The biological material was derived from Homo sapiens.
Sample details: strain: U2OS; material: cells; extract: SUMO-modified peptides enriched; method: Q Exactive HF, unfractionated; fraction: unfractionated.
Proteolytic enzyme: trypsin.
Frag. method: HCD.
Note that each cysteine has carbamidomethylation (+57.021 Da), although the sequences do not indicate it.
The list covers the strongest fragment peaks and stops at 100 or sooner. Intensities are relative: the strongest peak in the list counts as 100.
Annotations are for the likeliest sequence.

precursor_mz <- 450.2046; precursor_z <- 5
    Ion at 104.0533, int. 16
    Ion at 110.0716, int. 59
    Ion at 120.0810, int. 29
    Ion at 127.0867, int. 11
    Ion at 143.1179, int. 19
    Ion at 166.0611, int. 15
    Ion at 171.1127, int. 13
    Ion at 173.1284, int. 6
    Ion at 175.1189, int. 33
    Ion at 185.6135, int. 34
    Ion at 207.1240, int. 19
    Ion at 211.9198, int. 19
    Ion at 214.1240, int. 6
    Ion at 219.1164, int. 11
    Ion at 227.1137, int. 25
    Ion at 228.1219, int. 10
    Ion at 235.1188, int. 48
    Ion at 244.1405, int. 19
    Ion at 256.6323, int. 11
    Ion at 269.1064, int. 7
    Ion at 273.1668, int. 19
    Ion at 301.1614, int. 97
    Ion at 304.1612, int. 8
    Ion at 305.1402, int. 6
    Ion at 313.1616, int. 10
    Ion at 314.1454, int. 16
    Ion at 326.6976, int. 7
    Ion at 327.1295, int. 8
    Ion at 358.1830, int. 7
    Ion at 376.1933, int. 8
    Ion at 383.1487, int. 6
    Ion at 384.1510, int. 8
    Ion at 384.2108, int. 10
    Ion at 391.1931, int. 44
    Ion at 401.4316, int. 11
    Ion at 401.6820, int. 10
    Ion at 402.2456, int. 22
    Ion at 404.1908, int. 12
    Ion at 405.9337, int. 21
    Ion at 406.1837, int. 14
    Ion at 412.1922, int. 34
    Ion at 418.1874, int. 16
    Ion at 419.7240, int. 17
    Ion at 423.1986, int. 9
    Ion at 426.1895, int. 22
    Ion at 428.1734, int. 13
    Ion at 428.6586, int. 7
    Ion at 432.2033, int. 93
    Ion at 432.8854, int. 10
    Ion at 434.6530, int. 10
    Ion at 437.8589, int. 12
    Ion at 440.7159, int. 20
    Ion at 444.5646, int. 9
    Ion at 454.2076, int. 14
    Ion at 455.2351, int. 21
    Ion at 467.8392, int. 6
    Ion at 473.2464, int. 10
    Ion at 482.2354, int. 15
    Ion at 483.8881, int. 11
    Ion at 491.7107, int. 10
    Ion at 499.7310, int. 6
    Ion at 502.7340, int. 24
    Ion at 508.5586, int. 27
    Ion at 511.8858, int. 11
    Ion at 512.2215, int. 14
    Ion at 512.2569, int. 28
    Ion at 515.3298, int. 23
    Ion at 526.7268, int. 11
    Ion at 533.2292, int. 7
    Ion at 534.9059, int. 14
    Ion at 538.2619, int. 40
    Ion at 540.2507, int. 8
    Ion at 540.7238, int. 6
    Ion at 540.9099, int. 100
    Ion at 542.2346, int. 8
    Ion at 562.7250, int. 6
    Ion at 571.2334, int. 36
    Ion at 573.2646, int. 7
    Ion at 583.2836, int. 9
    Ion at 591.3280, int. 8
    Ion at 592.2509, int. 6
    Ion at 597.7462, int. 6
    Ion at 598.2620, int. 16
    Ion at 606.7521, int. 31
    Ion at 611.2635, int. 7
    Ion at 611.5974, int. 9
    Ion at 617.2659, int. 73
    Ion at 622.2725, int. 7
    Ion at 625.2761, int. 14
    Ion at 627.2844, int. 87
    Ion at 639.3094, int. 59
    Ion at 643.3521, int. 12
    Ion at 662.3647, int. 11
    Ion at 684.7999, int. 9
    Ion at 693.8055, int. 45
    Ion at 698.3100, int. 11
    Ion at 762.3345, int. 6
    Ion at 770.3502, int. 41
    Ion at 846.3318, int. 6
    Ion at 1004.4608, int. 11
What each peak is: y1 at 175.1189 | y2 at 304.1612 | y3 at 391.1931 | y4 at 538.2619 | y5 at 639.3094 | y6 at 770.3502 | y7^2 at 454.2076 | y8 at 1004.4608 | y8^2 at 502.7340 | y10^2 at 625.2761 | y11^2 at 693.8055 | y12^2 at 762.3345 | y12^3 at 508.5586 | y13^3 at 540.9099 | y15^3 at 598.2620 | y16^3 at 617.2659 | b2 at 244.1405 | b3 at 301.1614 | b5 at 455.2351 | b5^2 at 228.1219 | b6 at 512.2569 | b6^2 at 256.6323 | b7 at 627.2844 | b7^2 at 314.1454 | b10^2 at 499.7310 | b12^2 at 622.2725 | y11-H2O^2 at 684.7999 | b2-NH3 at 227.1137 | b5-H2O^2 at 219.1164 | b7-H2O^2 at 305.1402 | a3 at 273.1668 | int. PH-CO at 207.1240 | int. PH at 235.1188 | int. HM at 269.1064 | int. PGGD at 327.1295 | int. HMN at 383.1487 | imm(M) at 104.0533 | imm(H) at 110.0716 | imm(F) at 120.0810
Potential peptides:
1. SRGPGGDPHHMNPHMTFSER, 0.99
Mods: none
Chemical formula: C93H139N33O29S2
Calculated mass: 2245.9858 Da
Backbone bonds with an ion: 17 of 19
Protein match: Transcription factor 20 (TCF20, Q9UGU0)
Residues: 1023-1042
Taxon: Homo sapiens
Order not fixed by the main ion series: S1-R2, M11-N12